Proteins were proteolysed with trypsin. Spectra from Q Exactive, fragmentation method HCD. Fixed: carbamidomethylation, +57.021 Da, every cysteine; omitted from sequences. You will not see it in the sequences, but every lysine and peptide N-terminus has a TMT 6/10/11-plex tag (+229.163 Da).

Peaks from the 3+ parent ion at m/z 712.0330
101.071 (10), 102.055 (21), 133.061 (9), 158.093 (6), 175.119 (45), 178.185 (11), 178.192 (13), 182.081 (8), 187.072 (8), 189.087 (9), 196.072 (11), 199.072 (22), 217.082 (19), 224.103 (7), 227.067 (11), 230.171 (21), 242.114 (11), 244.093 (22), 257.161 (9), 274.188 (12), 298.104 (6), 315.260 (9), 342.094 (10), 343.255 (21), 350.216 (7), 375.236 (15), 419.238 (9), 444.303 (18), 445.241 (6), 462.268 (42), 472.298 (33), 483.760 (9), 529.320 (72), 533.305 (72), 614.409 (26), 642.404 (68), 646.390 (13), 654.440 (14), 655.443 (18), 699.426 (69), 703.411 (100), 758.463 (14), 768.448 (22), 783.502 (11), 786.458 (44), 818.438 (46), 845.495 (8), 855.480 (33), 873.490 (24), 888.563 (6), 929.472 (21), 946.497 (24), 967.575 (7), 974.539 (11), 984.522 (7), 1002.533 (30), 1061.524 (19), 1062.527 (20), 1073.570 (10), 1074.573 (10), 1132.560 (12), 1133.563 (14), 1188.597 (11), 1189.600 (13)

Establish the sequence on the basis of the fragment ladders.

The precursor's neutral mass is 2133.077 Da, given m/z 712.0330 and charge 3+.

y series (read from the C-terminus; start 19.018, water plus a proton):
y1 175.119: +156.101 = R
y2 274.188: +99.069 = V
y3 375.236: +101.048 = T
y4 462.268: +87.032 = S
y5 533.305: +71.037 = A
y6 646.390: +113.085 = L/I
y7 703.411: +57.021 = G
y8 818.438: +115.027 = D
y9 946.497: +128.059 = Q
y10 1061.524: +115.027 = D
y11 1132.560: +71.036 = A
Whole peptide (MH+) minus the last y ion: 1001.52 = a stretch of undetermined residues

Series: b; read from: N-terminus; start: a proton (1.007):
b1 343.255: +342.248 = L/I with the terminal +229.16
b2 472.298: +129.043 = E
b3 529.320: +57.022 = G
b4 642.404: +113.084 = L/I
b5 699.426: +57.022 = G
b6 786.458: +87.032 = S
b7 873.490: +87.032 = S
b8 1002.533: +129.043 = E
b9 1073.570: +71.037 = A
b10 1188.597: +115.027 = D

Peptide: LEGLGSSEADQDGLASTVR | calculated mass: 2133.075 Da. These steps cannot tell L from I.

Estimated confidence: 99%
Peak annotations: 101.071 -> imm(Q), 102.055 -> imm(E), 158.093 -> y1-NH3, 175.119 -> y1, 187.072 -> int. EG, 189.087 -> int. ST, 199.072 -> int. SE-H2O, 217.082 -> int. SE, 230.171 -> cleaved tag, 244.093 -> int. DQ, 257.161 -> y2-NH3, 274.188 -> y2, 315.260 -> a1, 343.255 -> b1, 375.236 -> y3, 444.303 -> a2, 445.241 -> y4-NH3, 462.268 -> y4, 472.298 -> b2, 529.320 -> b3, 533.305 -> y5, 614.409 -> a4, 642.404 -> b4, 646.390 -> y6, 699.426 -> b5, 703.411 -> y7, 758.463 -> a6, 768.448 -> b6-H2O, 786.458 -> b6, 818.438 -> y8, 845.495 -> a7, 855.480 -> b7-H2O, 873.490 -> b7, 929.472 -> y9-NH3, 946.497 -> y9, 974.539 -> a8, 984.522 -> b8-H2O, 1002.533 -> b8, 1061.524 -> y10, 1062.527 -> y10 iso1, 1073.570 -> b9, 1074.573 -> b9 iso1, 1132.560 -> y11, 1133.563 -> y11 iso1, 1188.597 -> b10, 1189.600 -> b10 iso1